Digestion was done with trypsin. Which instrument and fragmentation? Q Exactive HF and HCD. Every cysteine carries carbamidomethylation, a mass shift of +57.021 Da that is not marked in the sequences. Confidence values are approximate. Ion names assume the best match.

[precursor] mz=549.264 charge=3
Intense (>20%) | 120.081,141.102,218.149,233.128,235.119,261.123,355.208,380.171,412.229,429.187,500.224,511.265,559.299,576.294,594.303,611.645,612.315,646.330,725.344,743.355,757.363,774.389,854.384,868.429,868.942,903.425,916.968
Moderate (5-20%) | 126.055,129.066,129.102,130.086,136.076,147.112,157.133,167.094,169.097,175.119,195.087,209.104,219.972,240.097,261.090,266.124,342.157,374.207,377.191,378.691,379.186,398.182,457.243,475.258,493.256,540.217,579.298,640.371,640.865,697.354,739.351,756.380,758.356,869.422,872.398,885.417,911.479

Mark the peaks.
120.081 is imm(F), 129.102 is y1-H2O, 130.086 is y1-NH3, 136.076 is imm(Y), 147.112 is y1, 167.094 is internal GH-CO, 195.087 is internal GH, 209.104 is internal HA, 218.149 is y2, 233.128 is internal PY-CO, 235.119 is b2, 261.090 is internal ME, 261.123 is internal PY, 266.124 is internal GHA, 342.157 is internal FGH, 355.208 is y3, 374.207 is internal PYL, 378.691 is y7-H2O++, 379.186 is y7-NH3++, 380.171 is b3-H2O, 398.182 is b3, 412.229 is y4, 429.187 is internal SFGH, 493.256 is b4-H2O, 511.265 is b4, 559.299 is y5, 594.303 is b5-H2O, 612.315 is b5, 646.330 is y6, 725.344 is b6-H2O, 743.355 is b6, 756.380 is y7-H2O, 757.363 is y7-NH3, 774.389 is y7, 854.384 is b7-H2O, 872.398 is b7, 885.417 is y8-H2O, 903.425 is y8

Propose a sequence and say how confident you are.
HPYLTMEQSFGHAK (99%)

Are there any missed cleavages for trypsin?
Zero missed sites.